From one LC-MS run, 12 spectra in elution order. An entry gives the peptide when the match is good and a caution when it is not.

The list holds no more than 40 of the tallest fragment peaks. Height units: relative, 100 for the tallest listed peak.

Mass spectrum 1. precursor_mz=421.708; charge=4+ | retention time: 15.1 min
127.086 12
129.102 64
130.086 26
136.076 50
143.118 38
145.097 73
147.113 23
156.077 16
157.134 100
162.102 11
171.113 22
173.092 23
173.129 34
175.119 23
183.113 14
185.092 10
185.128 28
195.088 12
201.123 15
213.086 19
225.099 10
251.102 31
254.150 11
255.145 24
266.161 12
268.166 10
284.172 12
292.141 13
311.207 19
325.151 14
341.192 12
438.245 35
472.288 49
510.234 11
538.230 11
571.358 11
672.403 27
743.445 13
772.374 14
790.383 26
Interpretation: ALTAPDTSHPN[-17.0265]GTPGHK
Est. probability: 0.35
Measured neutral mass: 1682.803 Da
Peak identities: y1+ = 147.113, y2+ = 284.172, y3+ = 341.192, y4+ = 438.245, y8+ = 790.383, b2+ = 185.128, y1-H2O+ = 129.102, y1-NH3+ = 130.086, y2-H2O+ = 266.161, y8-H2O+ = 772.374, b3-H2O+ = 268.166, a2+ = 157.134, int. PGH = 292.141

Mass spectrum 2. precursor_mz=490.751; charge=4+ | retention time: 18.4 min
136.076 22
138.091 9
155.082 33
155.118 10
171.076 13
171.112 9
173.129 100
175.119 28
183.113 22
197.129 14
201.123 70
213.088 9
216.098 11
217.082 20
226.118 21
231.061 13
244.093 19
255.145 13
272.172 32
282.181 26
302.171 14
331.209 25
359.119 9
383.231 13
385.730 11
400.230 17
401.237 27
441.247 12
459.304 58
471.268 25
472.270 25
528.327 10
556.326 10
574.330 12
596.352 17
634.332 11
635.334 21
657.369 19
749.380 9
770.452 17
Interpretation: unidentified
Measured neutral mass: 1958.975 Da

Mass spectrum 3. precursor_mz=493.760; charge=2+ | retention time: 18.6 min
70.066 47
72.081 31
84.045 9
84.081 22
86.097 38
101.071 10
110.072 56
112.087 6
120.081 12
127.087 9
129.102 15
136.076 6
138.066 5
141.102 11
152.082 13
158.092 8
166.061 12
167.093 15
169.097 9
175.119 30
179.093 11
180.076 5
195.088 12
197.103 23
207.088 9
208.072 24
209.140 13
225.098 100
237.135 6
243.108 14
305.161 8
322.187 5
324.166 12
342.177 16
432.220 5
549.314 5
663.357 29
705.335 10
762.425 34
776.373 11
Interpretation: SHVNQVFR
Est. probability: 0.99
Cleavages seen: 5 of 7; Measured neutral mass: 985.505 Da; Residues the ladder does not order: S1-H2, Q5-V6
Peak identities: y1+ = 175.119, y2+ = 322.187, y4+ = 549.314, y5+ = 663.357, y6+ = 762.425, b2+ = 225.098, b3+ = 324.166, y1-NH3+ = 158.092, y2-NH3+ = 305.161, b2-H2O+ = 207.088, a2+ = 197.103, int. HV-CO = 209.140, int. HV = 237.135, int. NQ = 243.108, int. VNQ = 342.177, immonium V = 72.081, immonium Q-NH3 = 84.045, immonium Q = 101.071, immonium H = 110.072, immonium R-NH3 = 112.087, immonium F = 120.081

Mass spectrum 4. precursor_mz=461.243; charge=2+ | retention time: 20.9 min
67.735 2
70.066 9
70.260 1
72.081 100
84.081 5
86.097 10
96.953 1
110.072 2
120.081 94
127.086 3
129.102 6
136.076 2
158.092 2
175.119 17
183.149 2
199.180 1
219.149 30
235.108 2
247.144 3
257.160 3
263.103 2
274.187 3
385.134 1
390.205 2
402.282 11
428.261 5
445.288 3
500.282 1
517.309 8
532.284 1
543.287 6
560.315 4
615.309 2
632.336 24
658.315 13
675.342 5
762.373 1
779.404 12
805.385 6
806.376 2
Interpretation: [+43.0058]-VFDDKVR
Est. probability: 0.85
Cleavages seen: 6 of 6; Measured neutral mass: 920.471 Da; Residues the ladder does not order: none
Peak identities: y1+ = 175.119, y2+ = 274.187, y3+ = 402.282, y4+ = 517.309, y5+ = 632.336, y6+ = 779.404, y6++ = 390.205, y1-NH3+ = 158.092, y2-NH3+ = 257.160, y4-NH3+ = 500.282, y5-NH3+ = 615.309, y6-NH3+ = 762.373, int. FD-CO = 235.108, int. FD = 263.103, immonium V = 72.081, immonium K-NH3 = 84.081, immonium F = 120.081

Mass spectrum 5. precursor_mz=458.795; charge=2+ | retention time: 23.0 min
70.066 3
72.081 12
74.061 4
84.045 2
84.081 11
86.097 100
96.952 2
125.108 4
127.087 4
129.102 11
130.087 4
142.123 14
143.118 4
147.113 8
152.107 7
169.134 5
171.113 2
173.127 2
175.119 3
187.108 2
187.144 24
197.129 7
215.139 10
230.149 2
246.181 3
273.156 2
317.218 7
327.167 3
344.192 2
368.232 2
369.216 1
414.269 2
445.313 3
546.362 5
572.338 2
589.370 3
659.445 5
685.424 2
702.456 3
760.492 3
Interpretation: LTLTK[+43.0058]AVK
Est. probability: 0.50
Other possibilities: [+43.0058]-LTLTKAVK (confidence 0.30)
The peaks do not settle the modification site.
Measured neutral mass: 915.575 Da
Peak identities (first sequence): y1+ = 147.113, y2+ = 246.181, y3+ = 317.218, y5+ = 589.370, y6+ = 702.456, b2+ = 215.139, y1-H2O+ = 129.102, y1-NH3+ = 130.087, y5-NH3+ = 572.338, y6-NH3+ = 685.424, b2-H2O+ = 197.129, a2+ = 187.144, int. AV-CO = 143.118, int. AV = 171.113, int. TK[+43.0058] = 273.156, int. TK[+43.0058]A = 344.192, immonium V = 72.081, immonium T = 74.061, immonium K-NH3 = 84.081, immonium L/I = 86.097

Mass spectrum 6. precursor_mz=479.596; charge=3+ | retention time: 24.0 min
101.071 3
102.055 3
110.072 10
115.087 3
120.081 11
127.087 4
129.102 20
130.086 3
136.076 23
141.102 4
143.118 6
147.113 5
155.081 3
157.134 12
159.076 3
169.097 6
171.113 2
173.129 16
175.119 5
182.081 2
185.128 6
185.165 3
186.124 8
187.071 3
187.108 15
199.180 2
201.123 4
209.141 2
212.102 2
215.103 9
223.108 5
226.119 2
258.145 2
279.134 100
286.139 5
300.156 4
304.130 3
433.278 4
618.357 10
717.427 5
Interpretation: LADVASYVGQK[+57.0215]TK
Est. probability: 0.75
Measured neutral mass: 1435.766 Da
Peak identities: y1+ = 147.113, y3+ = 433.278, y5+ = 618.357, y6+ = 717.427, b2+ = 185.128, b3+ = 300.156, y1-H2O+ = 129.102, y1-NH3+ = 130.086, a2+ = 157.134, int. VAS = 258.145, int. ADV = 286.139, immonium Q = 101.071, immonium Y = 136.076

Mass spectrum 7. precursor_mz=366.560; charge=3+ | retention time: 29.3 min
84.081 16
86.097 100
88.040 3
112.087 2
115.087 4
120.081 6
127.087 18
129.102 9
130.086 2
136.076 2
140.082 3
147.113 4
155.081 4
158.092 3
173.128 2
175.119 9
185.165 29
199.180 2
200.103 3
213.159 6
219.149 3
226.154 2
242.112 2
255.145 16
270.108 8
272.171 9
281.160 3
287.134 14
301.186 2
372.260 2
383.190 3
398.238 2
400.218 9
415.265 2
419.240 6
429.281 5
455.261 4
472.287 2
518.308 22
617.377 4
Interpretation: [+43.0058]-AATLLLSPLR
Est. probability: 0.35
Other possibilities: VLGQNTLKPK (confidence 0.05)
The evidence is split between these peptides.
Measured neutral mass: 1096.658 Da
Peak identities (first sequence): y1+ = 175.119, y4+ = 472.287, b3+ = 287.134, b4+ = 400.218, y4-NH3+ = 455.261, a2+ = 158.092, immonium L/I = 86.097, immonium R-NH3 = 112.087

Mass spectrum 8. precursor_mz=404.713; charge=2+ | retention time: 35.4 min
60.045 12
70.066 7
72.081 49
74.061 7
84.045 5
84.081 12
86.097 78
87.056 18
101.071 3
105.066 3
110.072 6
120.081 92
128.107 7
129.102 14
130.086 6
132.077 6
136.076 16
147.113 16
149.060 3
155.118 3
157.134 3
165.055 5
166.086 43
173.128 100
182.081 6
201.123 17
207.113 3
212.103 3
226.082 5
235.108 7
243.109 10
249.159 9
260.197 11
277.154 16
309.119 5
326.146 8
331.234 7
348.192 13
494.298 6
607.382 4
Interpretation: no peptide assigned
Measured neutral mass: 807.411 Da

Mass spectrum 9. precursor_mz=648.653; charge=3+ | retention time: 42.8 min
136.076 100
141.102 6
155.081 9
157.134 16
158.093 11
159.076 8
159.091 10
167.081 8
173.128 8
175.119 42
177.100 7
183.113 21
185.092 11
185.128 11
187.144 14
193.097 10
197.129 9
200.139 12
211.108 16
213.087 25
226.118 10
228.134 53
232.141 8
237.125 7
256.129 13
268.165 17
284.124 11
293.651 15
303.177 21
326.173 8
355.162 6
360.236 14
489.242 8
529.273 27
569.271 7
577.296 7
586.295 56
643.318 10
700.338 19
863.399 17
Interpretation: LNIGPSSSPDIYNPE[+57.0215]AGR
Est. probability: 0.40
Measured neutral mass: 1942.937 Da
Peak identities: y1+ = 175.119, y2+ = 232.141, y3+ = 303.177, y4+ = 489.242, y5+ = 586.295, y5++ = 293.651, y6+ = 700.338, y7+ = 863.399, b2+ = 228.134, y1-NH3+ = 158.093, y5-NH3+ = 569.271, b2-NH3+ = 211.108, a2+ = 200.139, int. GP = 155.081, int. PS-H2O = 167.081, int. PS = 185.092, int. PD = 213.087, int. PE[+57.0215]-CO = 256.129, int. IGP = 268.165, int. PE[+57.0215] = 284.124, int. PDI = 326.173, int. PE[+57.0215]A = 355.162, immonium Y = 136.076

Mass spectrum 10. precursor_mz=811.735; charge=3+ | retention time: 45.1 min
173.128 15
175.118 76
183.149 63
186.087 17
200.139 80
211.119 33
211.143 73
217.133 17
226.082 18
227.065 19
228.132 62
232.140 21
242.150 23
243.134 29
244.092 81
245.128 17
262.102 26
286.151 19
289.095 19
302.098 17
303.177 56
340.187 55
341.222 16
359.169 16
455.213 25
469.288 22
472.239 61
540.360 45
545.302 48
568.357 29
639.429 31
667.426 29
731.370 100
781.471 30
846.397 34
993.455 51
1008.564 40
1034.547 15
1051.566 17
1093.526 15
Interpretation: no confident match
Measured neutral mass: 2432.183 Da

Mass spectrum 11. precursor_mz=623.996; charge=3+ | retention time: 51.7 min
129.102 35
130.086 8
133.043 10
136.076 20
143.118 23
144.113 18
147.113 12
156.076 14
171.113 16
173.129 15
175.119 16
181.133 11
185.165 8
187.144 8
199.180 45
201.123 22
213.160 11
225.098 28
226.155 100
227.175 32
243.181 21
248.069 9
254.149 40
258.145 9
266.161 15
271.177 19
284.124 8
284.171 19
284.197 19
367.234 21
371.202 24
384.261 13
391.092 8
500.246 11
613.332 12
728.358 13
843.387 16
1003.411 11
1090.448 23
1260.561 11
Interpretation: K[+43.0058]VLLLGLSC[+57.0215]DDLESHK
Est. probability: 0.85
Cleavages seen: 12 of 15; Measured neutral mass: 1868.966 Da; Residues the ladder does not order: K1-V2, G6-L7
Peak identities: y1+ = 147.113, y2+ = 284.171, y3+ = 371.202, y4+ = 500.246, y5+ = 613.332, y6+ = 728.358, y7+ = 843.387, y8+ = 1003.411, y9+ = 1090.448, y11+ = 1260.561, b2+ = 271.177, b3+ = 384.261, y1-H2O+ = 129.102, y1-NH3+ = 130.086, y2-H2O+ = 266.161, b2-NH3+ = 254.149, b3-NH3+ = 367.234, a1+ = 144.113, a2+ = 243.181, int. GLS = 258.145, int. LLG = 284.197, int. C[+57.0215]DD = 391.092, immonium C(cam) = 133.043

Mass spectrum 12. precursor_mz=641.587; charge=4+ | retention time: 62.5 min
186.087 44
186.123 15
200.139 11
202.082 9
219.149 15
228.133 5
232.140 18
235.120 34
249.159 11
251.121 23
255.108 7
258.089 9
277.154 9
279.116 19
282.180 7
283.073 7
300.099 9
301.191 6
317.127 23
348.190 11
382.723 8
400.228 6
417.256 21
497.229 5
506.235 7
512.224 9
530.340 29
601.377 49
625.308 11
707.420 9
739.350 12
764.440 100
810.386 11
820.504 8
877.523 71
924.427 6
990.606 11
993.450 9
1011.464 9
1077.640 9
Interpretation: NAMFVPHYNLNANSIIYALK[+57.0215]GR
Est. probability: 0.20
Other possibilities: NAMFVPHYNLNANSILYALK[+57.0215]GR (confidence 0.20)
These differ only by I and L, which have the same mass.
Measured neutral mass: 2562.319 Da
Peak identities (first sequence): y2+ = 232.140, y3+ = 417.256, y4+ = 530.340, y5+ = 601.377, y5++ = 301.191, y6+ = 764.440, y6++ = 382.723, y7+ = 877.523, y8+ = 990.606, y9+ = 1077.640, b2+ = 186.087, b3+ = 317.127, y3-NH3+ = 400.228, b3-NH3+ = 300.099, int. NL-CO = 200.139, int. NS = 202.082, int. NL = 228.133, int. PH = 235.120, int. IY-CO = 249.159, int. MF-CO = 251.121, int. IY = 277.154, int. MF = 279.116, int. IYA = 348.190, int. PHYN = 512.224, int. PHYNL = 625.308, int. PHYNLN = 739.350

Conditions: The protease here was trypsin. Fragmentation by HCD.